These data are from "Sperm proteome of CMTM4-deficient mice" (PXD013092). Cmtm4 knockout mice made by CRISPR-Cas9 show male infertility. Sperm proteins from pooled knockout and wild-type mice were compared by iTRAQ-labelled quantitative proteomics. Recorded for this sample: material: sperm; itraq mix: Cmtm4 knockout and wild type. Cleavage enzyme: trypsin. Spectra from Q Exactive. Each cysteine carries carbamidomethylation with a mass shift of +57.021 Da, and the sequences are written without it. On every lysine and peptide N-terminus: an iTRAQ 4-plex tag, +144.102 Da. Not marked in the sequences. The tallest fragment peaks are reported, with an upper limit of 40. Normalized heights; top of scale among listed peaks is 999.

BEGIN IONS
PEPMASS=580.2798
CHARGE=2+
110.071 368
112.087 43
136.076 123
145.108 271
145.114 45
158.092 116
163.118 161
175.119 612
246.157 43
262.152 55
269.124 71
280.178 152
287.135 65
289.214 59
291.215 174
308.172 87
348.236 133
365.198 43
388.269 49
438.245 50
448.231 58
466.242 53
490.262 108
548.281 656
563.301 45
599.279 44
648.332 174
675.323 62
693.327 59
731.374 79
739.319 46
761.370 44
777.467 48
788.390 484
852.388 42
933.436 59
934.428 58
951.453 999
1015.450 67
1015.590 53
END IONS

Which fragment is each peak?
- immonium R-NH3, 112.087
- immonium Y, 136.076
- cleaved tag, 145.108
- y1-NH3, 158.092
- y1, 175.119
- a1, 280.178
- y2-NH3, 287.135
- b1, 308.172
- b2, 365.198
- b3-CH4SO, 448.231
- y4, 490.262
- precursor-CH4SO++, 548.281
- y6, 648.332
- b6-H2O, 739.319
- y8-CH4SO, 788.390
- y8, 852.388

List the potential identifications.
1. YGM(ox)GTSVER (prob. 99%)

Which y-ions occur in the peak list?
y1, y4, y6 and y8.

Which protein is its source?
Pyruvate dehydrogenase E1 component subunit alpha, somatic form, mitochondrial (Pdha1, P35486), residues 227 to 235.